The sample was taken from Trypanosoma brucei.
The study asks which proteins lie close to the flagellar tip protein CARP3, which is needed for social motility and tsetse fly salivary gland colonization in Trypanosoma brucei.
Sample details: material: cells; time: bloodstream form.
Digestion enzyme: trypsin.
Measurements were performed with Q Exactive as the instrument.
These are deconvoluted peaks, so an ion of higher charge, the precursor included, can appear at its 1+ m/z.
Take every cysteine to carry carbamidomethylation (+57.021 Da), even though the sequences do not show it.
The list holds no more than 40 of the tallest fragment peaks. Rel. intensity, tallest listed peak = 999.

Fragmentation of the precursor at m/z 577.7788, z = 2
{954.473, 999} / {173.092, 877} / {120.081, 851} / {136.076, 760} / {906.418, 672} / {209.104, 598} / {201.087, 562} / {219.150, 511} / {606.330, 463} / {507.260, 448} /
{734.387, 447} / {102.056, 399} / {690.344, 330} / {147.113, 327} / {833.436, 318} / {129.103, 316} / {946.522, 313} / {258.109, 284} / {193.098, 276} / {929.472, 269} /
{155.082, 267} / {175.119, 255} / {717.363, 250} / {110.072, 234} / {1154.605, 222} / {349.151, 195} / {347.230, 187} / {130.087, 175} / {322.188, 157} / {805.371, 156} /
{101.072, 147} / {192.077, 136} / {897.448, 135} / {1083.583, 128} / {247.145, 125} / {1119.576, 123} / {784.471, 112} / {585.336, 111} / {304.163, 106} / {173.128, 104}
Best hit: AEGYQVCSIK
Certainty: firm, 99%
Modifications: only the fixed ones
Chemical formula: C49H79N13O17S
Mass error: -0.6 ppm
Intensity explained: 52%
Backbone bonds with an ion: 7 of 9
Protein match: CTP synthase (TB927.1.1240, Q4GZ95)
Protein positions: 54-63
Protein's organism: Trypanosoma brucei
Neutral mass: 1153.543 Da
Matched peaks: 954.473 y8 | 173.092 a2 | 136.076 Imm-Y | 201.087 b2 | 606.330 y5 | 507.260 y4 | 734.387 y6 | 102.056 Imm-E | 147.113 y1 | 129.103 y1-H2O | 258.109 b3 | 717.363 y6-NH3 | 349.151 internal GYQ | 347.230 y3 | 130.087 y1-NH3 | 101.072 Imm-Q | 897.448 y7